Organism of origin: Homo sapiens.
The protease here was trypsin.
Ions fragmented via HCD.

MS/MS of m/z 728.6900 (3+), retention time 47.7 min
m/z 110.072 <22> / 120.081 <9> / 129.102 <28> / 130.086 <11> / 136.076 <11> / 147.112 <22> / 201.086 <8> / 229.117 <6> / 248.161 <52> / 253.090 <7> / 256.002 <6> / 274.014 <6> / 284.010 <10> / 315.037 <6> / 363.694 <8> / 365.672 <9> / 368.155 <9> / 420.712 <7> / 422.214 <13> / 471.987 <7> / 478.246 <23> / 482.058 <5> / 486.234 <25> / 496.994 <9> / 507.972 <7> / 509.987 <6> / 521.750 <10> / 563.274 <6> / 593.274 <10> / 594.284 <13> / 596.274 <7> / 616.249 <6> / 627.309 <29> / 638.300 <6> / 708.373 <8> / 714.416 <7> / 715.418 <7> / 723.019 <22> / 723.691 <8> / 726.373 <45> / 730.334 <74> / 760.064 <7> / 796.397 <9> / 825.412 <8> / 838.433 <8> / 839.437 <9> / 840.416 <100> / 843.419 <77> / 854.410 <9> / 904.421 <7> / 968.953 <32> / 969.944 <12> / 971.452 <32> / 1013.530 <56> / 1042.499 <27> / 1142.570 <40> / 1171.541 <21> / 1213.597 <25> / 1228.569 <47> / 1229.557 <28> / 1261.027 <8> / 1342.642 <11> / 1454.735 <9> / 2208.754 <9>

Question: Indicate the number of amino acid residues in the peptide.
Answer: 19 residues long.

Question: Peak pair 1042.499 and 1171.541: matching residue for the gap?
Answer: The difference is 129.042, which corresponds to glutamate (E), residue mass 129.043.

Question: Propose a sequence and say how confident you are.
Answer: {"(+42.01)-ERVEAVNMAEGIIHDTETK": "high"}

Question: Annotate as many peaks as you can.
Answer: 110.072: immonium H; 129.102: y(1)-H2O; 130.086: y(1)-NH3; 147.112: y(1); 201.086: EA internal; 229.117: VE internal; 248.161: y(2); 253.090: HD internal; 363.694: b(6)^2+; 365.672: y(6)^2+; 420.712: b(7)^2+; 422.214: y(7)^2+; 478.246: y(4); 486.234: b(8)^2+; 521.750: b(9)^2+; 563.274: y(10)-NH3^2+; 593.274: y(5); 627.309: b(5); 708.373: b(6)-H2O; 723.019: precursor-NH3^3+; 726.373: b(6); 730.334: y(6); 796.397: b(14)^2+; 825.412: y(7)-H2O; 840.416: b(7); 843.419: y(7); 904.421: b(16)^2+; 968.953: b(17)^2+; 971.452: b(8); 1013.530: y(9); 1042.499: b(9); 1142.570: y(10); 1171.541: b(10); 1213.597: y(11); 1228.569: b(11); 1454.735: b(13)

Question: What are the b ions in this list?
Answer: b5, b6, b7, b8, b9, b10, b11, b13, b14, b16 and b17.

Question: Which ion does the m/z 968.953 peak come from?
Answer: The ion b(17)^2+ gives the peak at m/z 968.953; it corresponds to the first 17 residues (ERVEAVNMAEGIIHDTE), charge 2+.